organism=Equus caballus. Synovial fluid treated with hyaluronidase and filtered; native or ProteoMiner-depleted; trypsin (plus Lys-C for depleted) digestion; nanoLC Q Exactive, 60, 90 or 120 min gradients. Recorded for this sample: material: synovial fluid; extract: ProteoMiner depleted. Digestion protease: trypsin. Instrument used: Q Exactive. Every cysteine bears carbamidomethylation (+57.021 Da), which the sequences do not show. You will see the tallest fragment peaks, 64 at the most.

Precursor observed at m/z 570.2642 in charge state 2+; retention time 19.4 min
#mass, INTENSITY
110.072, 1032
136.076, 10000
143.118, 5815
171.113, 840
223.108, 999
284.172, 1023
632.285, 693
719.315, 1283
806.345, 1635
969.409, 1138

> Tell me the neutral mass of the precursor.
1138.514 Da. Working: subtract the proton mass 1.00728 from the m/z, then multiply by 2.

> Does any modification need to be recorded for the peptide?
The answer is no.

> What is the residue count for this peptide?
10 residues.

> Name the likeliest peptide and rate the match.
GIYSSTSCHK [99%]

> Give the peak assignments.
imm. H 110.072, imm. Y 136.076, a2 143.118, b2 171.113, y2 284.172, y5 632.285, y6 719.315, y7 806.345, y8 969.409